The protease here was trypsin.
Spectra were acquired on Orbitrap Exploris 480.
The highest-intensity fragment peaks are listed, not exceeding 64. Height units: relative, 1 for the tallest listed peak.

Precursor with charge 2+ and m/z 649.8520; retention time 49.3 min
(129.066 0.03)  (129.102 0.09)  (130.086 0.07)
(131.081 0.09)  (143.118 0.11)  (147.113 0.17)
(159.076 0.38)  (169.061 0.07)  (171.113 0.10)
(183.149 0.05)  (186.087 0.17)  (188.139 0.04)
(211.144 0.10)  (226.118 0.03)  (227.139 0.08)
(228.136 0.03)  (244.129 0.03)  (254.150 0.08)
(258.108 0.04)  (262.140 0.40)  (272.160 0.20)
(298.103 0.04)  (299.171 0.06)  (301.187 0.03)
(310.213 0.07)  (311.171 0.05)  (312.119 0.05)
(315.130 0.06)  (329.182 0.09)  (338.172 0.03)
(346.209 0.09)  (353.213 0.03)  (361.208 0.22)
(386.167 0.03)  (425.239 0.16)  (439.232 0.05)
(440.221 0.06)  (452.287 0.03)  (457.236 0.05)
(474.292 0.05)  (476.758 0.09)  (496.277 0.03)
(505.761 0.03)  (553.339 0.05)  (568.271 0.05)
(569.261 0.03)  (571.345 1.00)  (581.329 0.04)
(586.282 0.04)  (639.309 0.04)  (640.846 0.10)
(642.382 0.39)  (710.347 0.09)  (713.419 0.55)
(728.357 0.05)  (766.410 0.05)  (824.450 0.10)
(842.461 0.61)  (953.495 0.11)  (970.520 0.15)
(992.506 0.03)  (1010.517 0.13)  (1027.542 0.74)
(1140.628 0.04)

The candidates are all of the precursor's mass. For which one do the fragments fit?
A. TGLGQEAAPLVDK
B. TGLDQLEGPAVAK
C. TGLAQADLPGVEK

A

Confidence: secure
Peak annotations:
y1	147.113
y2	262.140
y3	361.208
y4	474.292
y5	571.345
y6	642.382
y7	713.419
y8	842.461
y9	970.520
y10	1027.542
y11	1140.628
b2	159.076
b3	272.160
b4	329.182
b5	457.236
b6	586.282
b8	728.357
y1-H2O	129.102
y1-NH3	130.086
y2-H2O	244.129
y5-H2O	553.339
y8-H2O	824.450
y9-NH3	953.495
y9-H2O^2	476.758
y10-NH3	1010.517
y10-NH3^2	505.761
b3-H2O	254.150
b4-H2O	311.171
b5-H2O	439.232
b6-H2O	568.271
b6-NH3	569.261
b7-H2O	639.309
b8-H2O	710.347
a2	131.081
a4	301.187
precursor-H2O^2	640.846
internal GL-CO	143.118
internal GL	171.113
internal PL-CO	183.149
internal GQ	186.087
internal PL	211.144
internal GLG	228.136
internal QE	258.108
internal LGQ	299.171
internal PLV	310.213
internal GQE	315.130
internal GQEA	386.167
internal PLVD	425.239